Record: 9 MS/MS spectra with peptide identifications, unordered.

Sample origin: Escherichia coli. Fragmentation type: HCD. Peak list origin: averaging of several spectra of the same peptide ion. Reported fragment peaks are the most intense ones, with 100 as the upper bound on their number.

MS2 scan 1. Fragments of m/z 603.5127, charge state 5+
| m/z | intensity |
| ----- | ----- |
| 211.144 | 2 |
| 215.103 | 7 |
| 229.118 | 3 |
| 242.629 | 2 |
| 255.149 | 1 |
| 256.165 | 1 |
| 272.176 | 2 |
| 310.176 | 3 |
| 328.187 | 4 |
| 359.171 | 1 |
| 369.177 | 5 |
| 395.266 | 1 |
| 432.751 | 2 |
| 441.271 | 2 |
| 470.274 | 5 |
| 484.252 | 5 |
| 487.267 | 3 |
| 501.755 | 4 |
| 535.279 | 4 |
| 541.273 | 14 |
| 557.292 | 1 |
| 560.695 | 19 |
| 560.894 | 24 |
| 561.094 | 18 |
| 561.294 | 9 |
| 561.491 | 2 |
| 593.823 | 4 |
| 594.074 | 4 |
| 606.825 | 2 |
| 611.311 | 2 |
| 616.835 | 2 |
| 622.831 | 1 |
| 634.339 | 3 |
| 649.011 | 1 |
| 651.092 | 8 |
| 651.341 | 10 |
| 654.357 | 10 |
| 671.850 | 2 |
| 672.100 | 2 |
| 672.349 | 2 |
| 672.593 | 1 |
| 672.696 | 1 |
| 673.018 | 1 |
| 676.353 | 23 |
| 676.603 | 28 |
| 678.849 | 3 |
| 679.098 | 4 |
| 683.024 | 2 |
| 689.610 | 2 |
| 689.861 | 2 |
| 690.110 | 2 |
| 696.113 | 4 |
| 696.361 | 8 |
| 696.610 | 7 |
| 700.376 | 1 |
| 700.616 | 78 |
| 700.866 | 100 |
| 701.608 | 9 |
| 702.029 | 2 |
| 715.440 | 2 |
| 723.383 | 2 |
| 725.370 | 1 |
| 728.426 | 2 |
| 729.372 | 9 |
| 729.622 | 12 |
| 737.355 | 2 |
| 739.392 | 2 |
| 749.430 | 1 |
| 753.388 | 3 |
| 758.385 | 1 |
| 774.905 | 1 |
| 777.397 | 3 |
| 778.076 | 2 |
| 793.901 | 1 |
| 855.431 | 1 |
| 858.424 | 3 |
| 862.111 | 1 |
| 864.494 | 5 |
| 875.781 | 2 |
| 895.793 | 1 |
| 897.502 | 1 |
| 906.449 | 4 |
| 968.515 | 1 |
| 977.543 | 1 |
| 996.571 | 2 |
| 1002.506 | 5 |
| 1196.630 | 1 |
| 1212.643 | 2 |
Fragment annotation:
| m/z | ion |
|---|---|
| 470.27 | y4 |
| 753.39 | y7 |
| 611.31 | y15 3+ |
| 649.01 | y16 3+ |
| 672.70 | y17 3+ |
| 739.39 | y19 3+ |
| 560.70 | y24 5+ |
| 215.10 | b2 |
| 535.28 | b10 2+ |
| 737.36 | y12-NH3 2+ |
| 793.90 | y13-NH3 2+ |
| 858.42 | y14-NH3 2+ |
| 560.89 | y24 5+ M+1 |
| 561.09 | y24 5+ M+2 |
| 561.29 | y24 5+ M+3 |
Matches:
1) VDPTNDRLSALVEIYRMMRPGEPPTR, probable, 90%
Elemental formula: C129H213N39O40S2
Stretches of unproven order: V1-D2, P3-R7, L8-S9, V12-R19, P20-E22, P23-R26

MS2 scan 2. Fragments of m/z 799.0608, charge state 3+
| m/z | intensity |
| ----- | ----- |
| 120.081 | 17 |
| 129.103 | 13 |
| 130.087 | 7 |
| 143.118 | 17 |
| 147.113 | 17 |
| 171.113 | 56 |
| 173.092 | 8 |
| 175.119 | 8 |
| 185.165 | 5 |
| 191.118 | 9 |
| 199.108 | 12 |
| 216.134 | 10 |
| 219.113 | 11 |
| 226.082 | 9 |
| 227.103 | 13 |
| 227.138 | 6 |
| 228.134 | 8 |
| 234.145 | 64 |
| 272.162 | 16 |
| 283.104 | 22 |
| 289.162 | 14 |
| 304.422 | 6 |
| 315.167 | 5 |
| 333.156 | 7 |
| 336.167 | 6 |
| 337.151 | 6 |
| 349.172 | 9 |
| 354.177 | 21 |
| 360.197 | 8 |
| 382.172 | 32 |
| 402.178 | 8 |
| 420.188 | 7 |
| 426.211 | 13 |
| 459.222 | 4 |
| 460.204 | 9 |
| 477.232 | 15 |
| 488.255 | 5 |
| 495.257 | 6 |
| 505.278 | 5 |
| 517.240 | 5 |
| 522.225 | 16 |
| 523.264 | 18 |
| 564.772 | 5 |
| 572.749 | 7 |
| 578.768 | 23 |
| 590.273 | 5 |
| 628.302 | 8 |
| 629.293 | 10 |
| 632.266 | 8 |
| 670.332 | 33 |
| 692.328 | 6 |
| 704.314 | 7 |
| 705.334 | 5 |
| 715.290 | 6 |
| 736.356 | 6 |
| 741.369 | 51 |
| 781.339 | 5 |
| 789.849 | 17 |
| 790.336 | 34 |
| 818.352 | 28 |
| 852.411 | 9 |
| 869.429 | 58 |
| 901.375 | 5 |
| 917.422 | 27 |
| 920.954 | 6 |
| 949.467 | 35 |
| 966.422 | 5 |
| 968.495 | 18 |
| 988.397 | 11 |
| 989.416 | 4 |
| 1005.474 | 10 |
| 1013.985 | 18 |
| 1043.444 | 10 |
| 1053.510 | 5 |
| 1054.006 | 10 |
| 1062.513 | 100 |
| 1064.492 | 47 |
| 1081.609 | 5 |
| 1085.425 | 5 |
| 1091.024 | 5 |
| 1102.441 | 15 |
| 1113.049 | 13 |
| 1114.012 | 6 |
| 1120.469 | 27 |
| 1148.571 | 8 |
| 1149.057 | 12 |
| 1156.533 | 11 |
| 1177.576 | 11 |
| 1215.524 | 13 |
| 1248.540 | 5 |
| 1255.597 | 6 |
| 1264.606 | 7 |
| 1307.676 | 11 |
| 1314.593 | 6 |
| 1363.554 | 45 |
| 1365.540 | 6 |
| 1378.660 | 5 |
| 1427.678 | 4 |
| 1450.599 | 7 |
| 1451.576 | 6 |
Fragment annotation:
| m/z | ion |
|---|---|
| 175.12 | y1 |
| 360.20 | y3 |
| 523.26 | y4 |
| 670.33 | y5 |
| 741.37 | y6 |
| 869.43 | y7 |
| 968.50 | y8 |
| 1307.68 | y11 |
| 920.95 | y15 2+ |
| 949.47 | y16 2+ |
| 1013.99 | y17 2+ |
| 1062.51 | y18 2+ |
| 171.11 | b2 |
| 272.16 | b3 |
| 1314.59 | b12 |
| 1427.68 | b13 |
| 1005.47 | y17-NH3 2+ |
| 1053.51 | y18-H2O 2+ |
| 1054.01 | y18-NH3 2+ |
| 705.33 | b13-H2O 2+ |
| 143.12 | a2 |
| 382.17 | int AFY |
| 120.08 | F immonium |
Matches:
1) VATPEGFDRDPELVQAFYNAR, confident, 99%
Elemental formula: C107H159N29O34
Stretches of unproven order: V1-A2, F7-D10, P11-E12, N19-A20

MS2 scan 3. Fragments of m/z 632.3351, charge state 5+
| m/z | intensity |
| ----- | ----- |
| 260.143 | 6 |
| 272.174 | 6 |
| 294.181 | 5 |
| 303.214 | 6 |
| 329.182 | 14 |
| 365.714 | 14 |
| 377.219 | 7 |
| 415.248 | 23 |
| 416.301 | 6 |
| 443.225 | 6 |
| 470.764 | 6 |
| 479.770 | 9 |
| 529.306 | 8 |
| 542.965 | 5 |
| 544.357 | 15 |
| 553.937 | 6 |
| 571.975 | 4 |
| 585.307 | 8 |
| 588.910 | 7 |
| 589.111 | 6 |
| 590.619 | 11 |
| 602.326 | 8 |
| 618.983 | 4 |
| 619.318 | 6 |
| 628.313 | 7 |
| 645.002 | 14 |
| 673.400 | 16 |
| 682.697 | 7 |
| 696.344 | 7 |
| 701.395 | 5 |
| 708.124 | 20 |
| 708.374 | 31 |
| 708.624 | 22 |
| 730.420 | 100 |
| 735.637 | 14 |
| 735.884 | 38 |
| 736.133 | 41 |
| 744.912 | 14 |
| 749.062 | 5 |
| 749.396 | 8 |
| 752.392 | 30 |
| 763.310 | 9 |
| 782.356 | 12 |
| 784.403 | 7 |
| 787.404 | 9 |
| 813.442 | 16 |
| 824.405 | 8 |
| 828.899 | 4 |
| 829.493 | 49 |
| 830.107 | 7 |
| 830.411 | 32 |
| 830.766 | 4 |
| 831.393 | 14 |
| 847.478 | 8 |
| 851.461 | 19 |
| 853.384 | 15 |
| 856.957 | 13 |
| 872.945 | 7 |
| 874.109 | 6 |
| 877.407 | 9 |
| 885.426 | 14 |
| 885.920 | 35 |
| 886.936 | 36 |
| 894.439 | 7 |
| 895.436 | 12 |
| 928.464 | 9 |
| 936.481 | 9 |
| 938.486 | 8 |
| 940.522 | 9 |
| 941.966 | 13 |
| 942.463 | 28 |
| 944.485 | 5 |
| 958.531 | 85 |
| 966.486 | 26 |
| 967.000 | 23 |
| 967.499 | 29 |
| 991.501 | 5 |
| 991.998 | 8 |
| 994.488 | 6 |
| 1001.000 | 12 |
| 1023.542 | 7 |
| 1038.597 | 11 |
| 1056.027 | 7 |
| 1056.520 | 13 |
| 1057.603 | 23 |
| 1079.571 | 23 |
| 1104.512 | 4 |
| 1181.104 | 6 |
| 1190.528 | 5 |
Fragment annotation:
| m/z | ion |
|---|---|
| 303.21 | y2 |
| 416.30 | y3 |
| 544.36 | y4 |
| 673.40 | y5 |
| 730.42 | y6 |
| 365.71 | y6 2+ |
| 829.49 | y7 |
| 415.25 | y7 2+ |
| 958.53 | y8 |
| 479.77 | y8 2+ |
| 1057.60 | y9 |
| 529.31 | y9 2+ |
| 744.91 | y13 2+ |
| 813.44 | y14 2+ |
| 856.96 | y15 2+ |
| 938.49 | y16 2+ |
| 967.00 | y17 2+ |
| 645.00 | y17 3+ |
| 1023.54 | y18 2+ |
| 682.70 | y18 3+ |
| 749.06 | y21 3+ |
| 787.40 | y22 3+ |
| 830.11 | y23 3+ |
| 329.18 | b3 |
| 994.49 | b19 2+ |
| 940.52 | y8-H2O |
| 470.76 | y8-H2O 2+ |
| 928.46 | b18-H2O 2+ |
| 260.14 | int MK |
| 585.31 | int PLMKD |
| 749.40 | y21 3+ M+1 |
| 967.50 | y17 2+ M+1 |
Matches:
1) TVQPLMKDGAALGYSHGFNIVEVGEQIRK, confident, 99%
Elemental formula: C140H225N39O42S
Stretches of unproven order: T1-Q3, P4-M6, G9-A11, G17-N19, R28-K29

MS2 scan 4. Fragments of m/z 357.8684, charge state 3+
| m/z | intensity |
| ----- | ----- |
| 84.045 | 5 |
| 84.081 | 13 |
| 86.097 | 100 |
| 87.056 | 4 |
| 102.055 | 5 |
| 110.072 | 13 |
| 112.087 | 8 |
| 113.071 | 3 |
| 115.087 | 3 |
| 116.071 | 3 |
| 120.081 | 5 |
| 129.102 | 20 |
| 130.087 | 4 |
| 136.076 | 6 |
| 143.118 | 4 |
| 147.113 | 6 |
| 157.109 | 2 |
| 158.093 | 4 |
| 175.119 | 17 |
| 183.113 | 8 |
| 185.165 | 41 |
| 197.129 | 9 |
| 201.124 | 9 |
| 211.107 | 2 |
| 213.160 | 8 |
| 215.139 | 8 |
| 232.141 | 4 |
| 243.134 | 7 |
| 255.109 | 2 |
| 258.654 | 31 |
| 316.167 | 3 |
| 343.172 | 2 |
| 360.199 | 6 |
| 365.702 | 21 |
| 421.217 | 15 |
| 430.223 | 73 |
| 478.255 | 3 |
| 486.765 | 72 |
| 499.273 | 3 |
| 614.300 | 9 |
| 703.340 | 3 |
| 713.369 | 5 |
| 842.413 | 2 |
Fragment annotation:
| m/z | ion |
|---|---|
| 175.12 | y1 |
| 232.14 | y2 |
| 360.20 | y3 |
| 258.65 | y4 2+ |
| 316.17 | y5 2+ |
| 365.70 | y6 2+ |
| 430.22 | y7 2+ |
| 486.77 | y8 2+ |
| 213.16 | b2 |
| 157.11 | y1-H2O |
| 158.09 | y1-NH3 |
| 343.17 | y3-NH3 |
| 499.27 | y4-NH3 |
| 614.30 | y5-NH3 |
| 713.37 | y6-NH3 |
| 842.41 | y7-NH3 |
| 421.22 | y7-H2O 2+ |
| 478.26 | y8-NH3 2+ |
| 185.17 | a2 |
| 215.14 | int LE-CO |
| 243.13 | int LE |
| 84.05 | E-H2O immonium |
| 86.10 | L/I immonium |
| 102.06 | E immonium |
| 112.09 | R-NH3 immonium |
Matches:
1) VLEVDRQGR, confident, 99%
Elemental formula: C44H78N16O15
Stretches of unproven order: none

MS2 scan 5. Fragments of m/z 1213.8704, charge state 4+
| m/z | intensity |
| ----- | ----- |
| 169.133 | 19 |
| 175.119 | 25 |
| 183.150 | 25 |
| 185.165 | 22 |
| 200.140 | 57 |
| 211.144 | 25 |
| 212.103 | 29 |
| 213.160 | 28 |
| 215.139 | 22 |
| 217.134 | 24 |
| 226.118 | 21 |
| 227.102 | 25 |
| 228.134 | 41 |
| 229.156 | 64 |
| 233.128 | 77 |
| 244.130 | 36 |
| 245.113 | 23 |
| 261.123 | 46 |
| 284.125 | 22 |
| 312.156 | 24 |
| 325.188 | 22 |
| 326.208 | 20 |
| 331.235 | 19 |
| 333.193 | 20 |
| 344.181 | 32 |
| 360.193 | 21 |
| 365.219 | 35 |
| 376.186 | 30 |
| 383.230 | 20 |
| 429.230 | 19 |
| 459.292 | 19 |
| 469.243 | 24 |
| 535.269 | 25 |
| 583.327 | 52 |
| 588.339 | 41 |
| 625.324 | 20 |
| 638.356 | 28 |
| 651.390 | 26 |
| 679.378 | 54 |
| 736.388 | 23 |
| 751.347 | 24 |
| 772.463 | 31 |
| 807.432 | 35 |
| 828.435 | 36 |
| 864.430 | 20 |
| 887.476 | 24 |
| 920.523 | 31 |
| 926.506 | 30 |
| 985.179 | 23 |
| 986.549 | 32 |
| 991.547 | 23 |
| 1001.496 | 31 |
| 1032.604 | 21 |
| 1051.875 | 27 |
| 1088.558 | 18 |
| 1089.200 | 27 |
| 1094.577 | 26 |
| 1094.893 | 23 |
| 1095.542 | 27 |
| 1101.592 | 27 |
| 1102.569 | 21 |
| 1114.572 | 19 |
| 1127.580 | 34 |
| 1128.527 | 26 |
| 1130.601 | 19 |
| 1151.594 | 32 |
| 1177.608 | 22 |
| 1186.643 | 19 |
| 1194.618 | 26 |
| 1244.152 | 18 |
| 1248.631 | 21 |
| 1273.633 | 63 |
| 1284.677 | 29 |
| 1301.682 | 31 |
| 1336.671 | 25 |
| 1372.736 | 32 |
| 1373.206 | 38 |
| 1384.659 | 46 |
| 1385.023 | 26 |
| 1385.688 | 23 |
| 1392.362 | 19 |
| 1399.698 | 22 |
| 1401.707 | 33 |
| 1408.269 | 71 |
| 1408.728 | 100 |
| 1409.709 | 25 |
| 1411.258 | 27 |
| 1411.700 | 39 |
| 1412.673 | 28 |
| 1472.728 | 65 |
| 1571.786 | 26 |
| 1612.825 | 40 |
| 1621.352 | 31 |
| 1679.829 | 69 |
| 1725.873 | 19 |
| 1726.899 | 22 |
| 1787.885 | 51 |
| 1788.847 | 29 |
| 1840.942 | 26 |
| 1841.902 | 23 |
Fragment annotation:
| m/z | ion |
|---|---|
| 331.24 | y3 |
| 459.29 | y4 |
| 588.34 | y5 |
| 772.46 | y7 |
| 887.48 | y8 |
| 986.55 | y9 |
| 1101.59 | y10 |
| 1273.63 | y12 |
| 1401.71 | y13 |
| 1472.73 | y14 |
| 1571.79 | y15 |
| 1787.89 | y17 |
| 213.16 | b2 |
| 429.23 | b4 |
| 679.38 | b6 |
| 736.39 | b7 |
| 807.43 | b8 |
| 920.52 | b9 |
| 991.55 | b10 |
| 1177.61 | b12 |
| 1248.63 | b13 |
| 1094.58 | b22 2+ |
| 1186.64 | b24 2+ |
| 1244.15 | b25 2+ |
| 1301.68 | b26 2+ |
| 1372.74 | b28 2+ |
| 1408.27 | b29 2+ |
| 1127.58 | b34 3+ |
| 1384.66 | b42 3+ |
| 1399.70 | b29-NH3 2+ |
| 185.17 | a2 |
| 651.39 | a6 |
Matches:
1) VLESLHGALAADAALLSAAERQAIDDAAAHLSEVAQGDDVDAIEQAIK, confident, 99%
Elemental formula: C207H339N59O75
Stretches of unproven order: V1-L2, E3-S4, L5-H6, A11-D12, A14-Q22, A23-I24, H30-L31, S32-E33, G37-D38, A46-K48

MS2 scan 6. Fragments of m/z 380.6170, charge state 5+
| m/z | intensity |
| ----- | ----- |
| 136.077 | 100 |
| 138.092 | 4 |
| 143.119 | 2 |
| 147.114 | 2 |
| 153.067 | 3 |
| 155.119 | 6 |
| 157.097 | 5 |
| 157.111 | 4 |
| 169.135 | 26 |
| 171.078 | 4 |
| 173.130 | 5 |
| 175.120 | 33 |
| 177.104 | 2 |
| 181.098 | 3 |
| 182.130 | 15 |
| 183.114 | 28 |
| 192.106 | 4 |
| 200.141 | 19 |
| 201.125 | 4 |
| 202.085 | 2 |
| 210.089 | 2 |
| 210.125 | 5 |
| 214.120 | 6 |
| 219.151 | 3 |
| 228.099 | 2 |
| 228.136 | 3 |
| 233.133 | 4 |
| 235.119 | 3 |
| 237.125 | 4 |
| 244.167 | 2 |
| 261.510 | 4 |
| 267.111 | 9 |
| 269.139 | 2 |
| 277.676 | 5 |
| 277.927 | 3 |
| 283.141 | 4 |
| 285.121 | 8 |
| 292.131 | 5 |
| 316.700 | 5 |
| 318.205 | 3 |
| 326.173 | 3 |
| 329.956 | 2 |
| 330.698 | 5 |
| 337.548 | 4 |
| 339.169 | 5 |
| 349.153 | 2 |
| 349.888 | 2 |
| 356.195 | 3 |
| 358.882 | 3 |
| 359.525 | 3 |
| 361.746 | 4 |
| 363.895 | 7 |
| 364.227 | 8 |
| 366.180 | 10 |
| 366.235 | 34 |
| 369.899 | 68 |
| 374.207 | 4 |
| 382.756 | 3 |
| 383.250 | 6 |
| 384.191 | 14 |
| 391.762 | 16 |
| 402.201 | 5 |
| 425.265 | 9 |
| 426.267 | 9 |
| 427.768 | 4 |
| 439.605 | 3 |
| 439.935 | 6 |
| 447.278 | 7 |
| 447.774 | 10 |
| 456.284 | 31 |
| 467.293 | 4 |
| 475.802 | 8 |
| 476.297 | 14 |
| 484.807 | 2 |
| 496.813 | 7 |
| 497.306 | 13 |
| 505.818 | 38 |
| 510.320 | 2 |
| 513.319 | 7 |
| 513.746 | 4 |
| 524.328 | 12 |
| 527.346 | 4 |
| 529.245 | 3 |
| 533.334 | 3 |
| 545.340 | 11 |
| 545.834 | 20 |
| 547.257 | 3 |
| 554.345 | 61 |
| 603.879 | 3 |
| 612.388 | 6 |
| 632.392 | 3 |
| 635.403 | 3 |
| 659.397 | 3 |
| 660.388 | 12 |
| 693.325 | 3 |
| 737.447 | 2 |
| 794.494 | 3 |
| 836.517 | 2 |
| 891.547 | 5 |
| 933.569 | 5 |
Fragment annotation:
| m/z | ion |
|---|---|
| 175.12 | y1 |
| 527.35 | y4 |
| 391.76 | y6 2+ |
| 261.51 | y6 3+ |
| 456.28 | y7 2+ |
| 505.82 | y8 2+ |
| 337.55 | y8 3+ |
| 554.35 | y9 2+ |
| 369.90 | y9 3+ |
| 603.88 | y10 2+ |
| 157.10 | b2 |
| 214.12 | b3 |
| 402.20 | b5 |
| 693.33 | b7 |
| 157.11 | y1-H2O |
| 510.32 | y4-NH3 |
| 383.25 | y6-NH3 2+ |
| 447.28 | y7-H2O 2+ |
| 447.77 | y7-NH3 2+ |
| 496.81 | y8-H2O 2+ |
| 497.31 | y8-NH3 2+ |
| 545.34 | y9-H2O 2+ |
| 545.83 | y9-NH3 2+ |
| 659.40 | y11-NH3 2+ |
| 283.14 | b4-H2O |
| 384.19 | b5-H2O |
| 547.26 | b6-H2O |
| 374.21 | a5 |
| 200.14 | int QV-CO |
| 202.09 | int GGS |
| 228.14 | int QV |
| 292.13 | int YQ |
| 326.17 | int PVE |
| 136.08 | Y immonium |
Matches:
1) VGGSTYQVPVEVRPVRR, confident, 99%
Elemental formula: C83H139N27O24
Stretches of unproven order: V1-G2, S4-T5, Y6-Q7, V12-R13, P14-R16

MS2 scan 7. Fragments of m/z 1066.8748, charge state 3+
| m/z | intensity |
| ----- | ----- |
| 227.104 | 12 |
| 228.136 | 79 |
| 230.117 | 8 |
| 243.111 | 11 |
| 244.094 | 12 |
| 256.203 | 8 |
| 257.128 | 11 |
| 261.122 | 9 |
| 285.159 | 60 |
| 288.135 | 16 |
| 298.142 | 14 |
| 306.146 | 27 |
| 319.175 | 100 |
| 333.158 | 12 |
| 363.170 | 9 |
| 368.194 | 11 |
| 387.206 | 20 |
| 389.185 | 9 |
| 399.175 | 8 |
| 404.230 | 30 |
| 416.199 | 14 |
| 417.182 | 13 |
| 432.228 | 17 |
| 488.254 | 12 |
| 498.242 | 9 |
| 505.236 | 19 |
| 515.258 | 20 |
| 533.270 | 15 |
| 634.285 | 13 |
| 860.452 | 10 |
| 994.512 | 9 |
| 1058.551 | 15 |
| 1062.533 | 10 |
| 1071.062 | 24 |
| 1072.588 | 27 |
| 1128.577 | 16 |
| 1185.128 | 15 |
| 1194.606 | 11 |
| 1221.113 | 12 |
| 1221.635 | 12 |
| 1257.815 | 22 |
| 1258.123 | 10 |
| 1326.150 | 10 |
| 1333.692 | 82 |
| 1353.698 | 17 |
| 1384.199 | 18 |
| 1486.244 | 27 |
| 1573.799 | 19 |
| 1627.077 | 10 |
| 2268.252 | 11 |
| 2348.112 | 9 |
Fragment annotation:
| m/z | ion |
|---|---|
| 319.18 | y3 |
| 505.24 | y5 |
| 634.29 | y6 |
| 860.45 | y8 |
| 1072.59 | y10 |
| 1573.80 | y14 |
| 1071.06 | y19 2+ |
| 1128.58 | y20 2+ |
| 1185.13 | y21 2+ |
| 1333.69 | y24 2+ |
| 1384.20 | y25 2+ |
| 1486.24 | y27 2+ |
| 228.14 | b2 |
| 285.16 | b3 |
| 432.23 | b4 |
| 533.27 | b5 |
| 1058.55 | b10 |
| 416.20 | y4-H2O |
| 417.18 | y4-NH3 |
| 1062.53 | y19-NH3 2+ |
| 515.26 | b5-H2O |
| 404.23 | a4 |
| 227.10 | int PE |
| 244.09 | int ADG |
| 288.14 | int GFT-H2O |
| 298.14 | int PEA |
| 306.15 | int GFT |
| 333.16 | int QGF |
Matches:
1) VQGFTPEAIDALVQRPEC[Carbamidomethyl]DVILIEADGSR, probable, 90%
Elemental formula: C138H224N38O47S
Stretches of unproven order: V1-Q2, P6-A8, A11-R15, P16-D19, V20-I21, A25-D26, G27-R29

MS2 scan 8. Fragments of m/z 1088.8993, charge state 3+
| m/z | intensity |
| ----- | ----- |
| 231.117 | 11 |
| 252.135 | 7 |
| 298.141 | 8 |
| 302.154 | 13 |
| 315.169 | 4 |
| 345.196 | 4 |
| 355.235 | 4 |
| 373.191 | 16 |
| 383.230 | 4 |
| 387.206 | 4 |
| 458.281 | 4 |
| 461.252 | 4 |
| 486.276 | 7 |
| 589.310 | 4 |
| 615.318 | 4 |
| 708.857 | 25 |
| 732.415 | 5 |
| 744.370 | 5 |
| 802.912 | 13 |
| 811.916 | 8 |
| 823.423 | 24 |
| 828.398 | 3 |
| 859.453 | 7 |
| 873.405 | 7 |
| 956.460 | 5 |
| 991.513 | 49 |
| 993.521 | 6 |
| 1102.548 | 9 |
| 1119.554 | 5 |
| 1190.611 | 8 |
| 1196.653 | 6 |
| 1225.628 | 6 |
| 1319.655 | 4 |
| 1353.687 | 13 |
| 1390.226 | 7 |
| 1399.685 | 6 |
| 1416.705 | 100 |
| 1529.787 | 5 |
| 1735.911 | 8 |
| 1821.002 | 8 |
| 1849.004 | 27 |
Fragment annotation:
| m/z | ion |
|---|---|
| 461.25 | y3 |
| 589.31 | y4 |
| 823.42 | y6 |
| 991.51 | y8 |
| 1190.61 | y10 |
| 1319.66 | y11 |
| 1416.71 | y12 |
| 708.86 | y12 2+ |
| 1529.79 | y13 |
| 1196.65 | y21 2+ |
| 1390.23 | y24 2+ |
| 231.12 | b2 |
| 302.15 | b3 |
| 373.19 | b4 |
| 486.28 | b5 |
| 615.32 | b6 |
| 873.41 | b8 |
| 1225.63 | b11 |
| 1353.69 | b12 |
| 811.92 | b15 2+ |
| 1735.91 | b16 |
| 1849.00 | b17 |
| 1102.55 | y9-NH3 |
| 1399.69 | y12-NH3 |
| 802.91 | b15-H2O 2+ |
| 859.45 | b16-H2O 2+ |
| 345.20 | a4 |
| 458.28 | a5 |
| 1821.00 | a17 |
| 298.14 | int PEA |
| 383.23 | int PATL |
| 387.21 | int MAAI |
Matches:
1) VMAAIEEEPVRQPATLIPEAQPAPHQWQK, confident, 99%
Elemental formula: C146H230N40O43S
Stretches of unproven order: V1-M2, P9-R11, P13-T15, A20-Q21, P22-A23, P24-H25, W27-K29

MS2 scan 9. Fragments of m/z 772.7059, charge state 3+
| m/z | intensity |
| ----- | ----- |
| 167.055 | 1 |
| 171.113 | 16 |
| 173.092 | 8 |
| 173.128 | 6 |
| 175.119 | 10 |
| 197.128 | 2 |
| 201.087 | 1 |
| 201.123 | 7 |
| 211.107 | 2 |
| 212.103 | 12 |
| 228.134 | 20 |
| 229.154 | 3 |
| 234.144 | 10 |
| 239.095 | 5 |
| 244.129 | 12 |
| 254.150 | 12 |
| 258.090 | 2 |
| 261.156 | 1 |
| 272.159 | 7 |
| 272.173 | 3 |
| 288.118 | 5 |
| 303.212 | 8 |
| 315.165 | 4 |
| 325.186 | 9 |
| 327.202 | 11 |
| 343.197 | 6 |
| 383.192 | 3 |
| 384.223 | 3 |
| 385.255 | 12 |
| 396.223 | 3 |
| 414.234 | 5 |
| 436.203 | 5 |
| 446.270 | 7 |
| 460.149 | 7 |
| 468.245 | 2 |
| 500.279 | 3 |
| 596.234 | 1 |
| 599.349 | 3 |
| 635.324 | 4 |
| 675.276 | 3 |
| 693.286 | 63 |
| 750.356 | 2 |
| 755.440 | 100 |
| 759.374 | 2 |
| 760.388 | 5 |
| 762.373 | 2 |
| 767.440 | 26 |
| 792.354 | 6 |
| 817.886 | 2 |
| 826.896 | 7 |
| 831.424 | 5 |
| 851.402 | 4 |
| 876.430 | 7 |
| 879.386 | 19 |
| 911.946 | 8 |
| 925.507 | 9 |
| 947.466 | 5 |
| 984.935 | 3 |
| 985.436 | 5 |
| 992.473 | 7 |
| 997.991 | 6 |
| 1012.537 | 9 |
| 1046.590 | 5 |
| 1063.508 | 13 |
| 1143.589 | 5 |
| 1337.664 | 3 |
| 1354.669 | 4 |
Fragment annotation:
| m/z | ion |
|---|---|
| 175.12 | y1 |
| 272.17 | y2 |
| 385.26 | y3 |
| 500.28 | y4 |
| 599.35 | y5 |
| 767.44 | y7 |
| 384.22 | y7 2+ |
| 925.51 | y9 |
| 1012.54 | y10 |
| 1143.59 | y11 |
| 228.13 | b2 |
| 327.20 | b3 |
| 759.37 | b7 |
| 1337.66 | y13-H2O |
| 211.11 | b2-NH3 |
| 383.19 | int PAVD |
Matches:
1) VQVVMSDMAPN[Deamidated]MSGTPAVDIPR, confident, 99%
Elemental formula: C97H162N26O33S3
Stretches of unproven order: V1-Q2, V4-D7, M8-N11, G14-T15, P16-A17